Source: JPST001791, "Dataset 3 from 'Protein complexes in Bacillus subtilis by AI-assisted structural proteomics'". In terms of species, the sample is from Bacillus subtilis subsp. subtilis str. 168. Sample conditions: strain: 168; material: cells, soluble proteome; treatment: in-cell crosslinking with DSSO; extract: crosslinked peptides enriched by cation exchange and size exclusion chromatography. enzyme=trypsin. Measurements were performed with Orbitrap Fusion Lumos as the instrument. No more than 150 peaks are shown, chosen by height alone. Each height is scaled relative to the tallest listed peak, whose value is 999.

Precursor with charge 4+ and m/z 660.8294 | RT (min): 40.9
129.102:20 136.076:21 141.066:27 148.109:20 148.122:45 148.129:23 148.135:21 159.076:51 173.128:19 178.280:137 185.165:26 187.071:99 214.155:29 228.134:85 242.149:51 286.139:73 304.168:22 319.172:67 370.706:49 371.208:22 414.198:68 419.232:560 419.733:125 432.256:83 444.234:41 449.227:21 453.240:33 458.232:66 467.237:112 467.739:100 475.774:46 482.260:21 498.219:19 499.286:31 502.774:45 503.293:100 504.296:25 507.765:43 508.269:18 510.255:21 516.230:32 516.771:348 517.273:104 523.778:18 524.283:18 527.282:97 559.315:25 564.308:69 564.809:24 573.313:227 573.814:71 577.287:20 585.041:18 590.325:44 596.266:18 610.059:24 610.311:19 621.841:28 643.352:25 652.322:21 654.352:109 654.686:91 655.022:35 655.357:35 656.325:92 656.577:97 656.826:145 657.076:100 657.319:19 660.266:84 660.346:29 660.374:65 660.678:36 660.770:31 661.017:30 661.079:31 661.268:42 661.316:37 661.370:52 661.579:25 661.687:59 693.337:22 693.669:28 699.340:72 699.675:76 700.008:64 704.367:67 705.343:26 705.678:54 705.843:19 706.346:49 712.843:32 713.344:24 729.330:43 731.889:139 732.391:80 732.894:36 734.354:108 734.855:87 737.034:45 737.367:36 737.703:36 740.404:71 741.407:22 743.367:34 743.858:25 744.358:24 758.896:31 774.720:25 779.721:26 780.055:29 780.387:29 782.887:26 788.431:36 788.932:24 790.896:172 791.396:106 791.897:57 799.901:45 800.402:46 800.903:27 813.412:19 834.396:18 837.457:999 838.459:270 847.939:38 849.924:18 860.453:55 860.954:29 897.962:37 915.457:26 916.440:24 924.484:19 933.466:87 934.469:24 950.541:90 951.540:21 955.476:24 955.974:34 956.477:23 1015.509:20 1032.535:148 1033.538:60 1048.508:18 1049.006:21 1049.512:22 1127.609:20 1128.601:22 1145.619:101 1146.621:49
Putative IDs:
1. GEVQIGEDTIIGPHTEIM[+15.9949]NSAIGSR: highly likely
Modifications: oxidation on M18
Elemental formula: C110H182N32O41S
Intensity explained: 24%
Backbone bonds with an ion: 10 of 24
Protein match: Bifunctional protein GlmU (glmU, P14192)
Residues: 283-307
Protein's organism: Bacillus subtilis
Residues the ladder does not order: G1-E2, G6-I10, I11-M18, G23-R25
Peak identities: 319.172 -> y3, 432.256 -> y4, 503.293 -> y5, 590.325 -> y6, 704.367 -> y7, 799.901 -> y15 2+, 705.343 -> y20 3+, 187.071 -> b2, 286.139 -> b3, 414.198 -> b4, 527.282 -> b5, 657.319 -> y12-H2O 2+, 734.354 -> y14-H2O 2+, 790.896 -> y15-H2O 2+, 897.962 -> y17-H2O 2+, 955.476 -> y18-H2O 2+, 955.974 -> y18-NH3 2+, 1048.508 -> y20-H2O 2+, 510.255 -> b5-NH3, 159.076 -> a2, 499.286 -> a5, 656.325 -> p-H2O 4+, 656.577 -> p-NH3 4+, 242.149 -> AIG internal, 504.296 -> y5 M+1, 656.826 -> p-NH3 4+ M+1, 657.076 -> p-NH3 4+ M+2, 705.678 -> y20 3+ M+1, 734.855 -> y14-H2O 2+ M+1, 791.396 -> y15-H2O 2+ M+1, 791.897 -> y15-H2O 2+ M+2, 800.402 -> y15 2+ M+1, 800.903 -> y15 2+ M+2, 956.477 -> y18-NH3 2+ M+1, 1049.006 -> y20-H2O 2+ M+1, 1049.512 -> y20-H2O 2+ M+2